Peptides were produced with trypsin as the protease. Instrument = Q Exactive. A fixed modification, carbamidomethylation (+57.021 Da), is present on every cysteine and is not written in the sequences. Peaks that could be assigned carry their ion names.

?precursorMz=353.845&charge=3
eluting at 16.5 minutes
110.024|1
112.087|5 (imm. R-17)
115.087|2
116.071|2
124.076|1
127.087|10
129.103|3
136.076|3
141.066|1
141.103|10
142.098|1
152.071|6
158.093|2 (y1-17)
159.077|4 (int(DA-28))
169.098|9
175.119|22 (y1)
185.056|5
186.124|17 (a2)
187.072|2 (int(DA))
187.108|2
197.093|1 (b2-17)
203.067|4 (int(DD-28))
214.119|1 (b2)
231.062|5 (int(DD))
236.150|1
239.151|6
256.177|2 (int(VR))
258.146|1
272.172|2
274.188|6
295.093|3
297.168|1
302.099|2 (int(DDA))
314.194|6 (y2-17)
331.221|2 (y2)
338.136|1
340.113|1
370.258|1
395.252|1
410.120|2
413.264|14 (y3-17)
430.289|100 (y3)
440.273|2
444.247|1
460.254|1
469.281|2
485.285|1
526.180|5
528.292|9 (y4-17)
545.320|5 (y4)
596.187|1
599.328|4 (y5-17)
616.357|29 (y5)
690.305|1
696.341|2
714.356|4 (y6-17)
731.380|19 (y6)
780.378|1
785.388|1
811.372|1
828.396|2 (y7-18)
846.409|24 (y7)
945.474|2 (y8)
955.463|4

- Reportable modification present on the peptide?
  None.

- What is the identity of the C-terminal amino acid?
  R, that is, arginine.

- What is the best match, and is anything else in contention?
  1) NVDDADVRR, probability 99%

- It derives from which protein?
  Tyrosine--tRNA ligase (tyrS, A0AA87NVM3, Treponema medium), residues 271 to 279.

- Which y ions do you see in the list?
  y1, y2, y3, y4, y5, y6, y7 and y8.

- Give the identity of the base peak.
  The identity of the m/z 430.289 peak is y3: the last 3 residues (VRR), charge 1+.

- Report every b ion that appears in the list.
  b2.